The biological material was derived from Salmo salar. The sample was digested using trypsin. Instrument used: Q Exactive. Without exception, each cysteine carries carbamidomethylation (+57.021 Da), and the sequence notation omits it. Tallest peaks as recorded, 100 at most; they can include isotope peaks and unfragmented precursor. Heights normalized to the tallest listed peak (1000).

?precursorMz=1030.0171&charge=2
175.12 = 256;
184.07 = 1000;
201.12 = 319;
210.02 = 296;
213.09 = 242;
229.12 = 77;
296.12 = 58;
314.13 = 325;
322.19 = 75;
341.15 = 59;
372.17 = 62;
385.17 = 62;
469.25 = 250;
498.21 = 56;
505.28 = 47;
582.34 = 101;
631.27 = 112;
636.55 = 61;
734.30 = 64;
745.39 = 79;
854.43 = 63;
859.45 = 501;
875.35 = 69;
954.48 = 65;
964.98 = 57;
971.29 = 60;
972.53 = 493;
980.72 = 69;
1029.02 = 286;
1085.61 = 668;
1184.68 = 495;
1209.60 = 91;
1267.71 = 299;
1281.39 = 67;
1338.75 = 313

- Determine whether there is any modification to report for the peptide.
  Yes, the peptide carries oxidation on M8.

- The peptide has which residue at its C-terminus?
  Arginine, symbol R.

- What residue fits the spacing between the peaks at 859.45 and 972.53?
  The spacing comes out at 113.08. That corresponds to leucine or isoleucine (L/I), residue mass 113.08.

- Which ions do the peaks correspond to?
  175.12 y1, 201.12 a2, 213.09 int DP, 229.12 b2, 296.12 int PDT-H2O, 314.13 int PDT, 322.19 y2, 385.17 int PDTA, 469.25 y3, 582.34 y4, 631.27 int PDTAM(ox)V, 745.39 y5, 859.45 y6, 875.35 b8, 972.53 y7, 1085.61 y8, 1184.68 y9, 1267.71 y10-CH4SO, 1338.75 y11-CH4SO

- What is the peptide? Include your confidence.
  - DLDPDTAM(ox)VLINYIFFR	near certain, 99%

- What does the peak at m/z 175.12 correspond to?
  The peak at m/z 175.12 is assigned to y1, which represents the last residue (R), charge 1+.

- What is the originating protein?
  Alpha-1-antitrypsin homolog (LOC106608112, A0A1S3SAE4), residues 207 to 223.

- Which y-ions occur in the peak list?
  y1, y2, y3, y4, y5, y6, y7, y8 and y9.

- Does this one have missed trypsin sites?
  No, none.